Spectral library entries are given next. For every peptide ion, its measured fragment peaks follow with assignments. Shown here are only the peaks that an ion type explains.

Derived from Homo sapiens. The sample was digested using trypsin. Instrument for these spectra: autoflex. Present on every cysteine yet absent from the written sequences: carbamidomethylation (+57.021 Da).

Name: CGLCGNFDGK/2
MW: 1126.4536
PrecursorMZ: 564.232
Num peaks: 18
190.066 6 a2
218.059 12 b2
303.146 8 a3
319.161 24 y3
331.140 33 b3
390.649 4 y7-NH3^2
399.163 15 y7^2
466.229 18 y4
555.222 26 precursor-H2O^2
562.263 5 y5-H2O
580.271 4 y5
637.293 53 y6
779.310 9 y7-H2O
780.299 11 y7-NH3
791.292 4 b7-H2O
797.322 100 y7
910.405 35 y8
967.426 26 y9
Confidence: very strong, 99%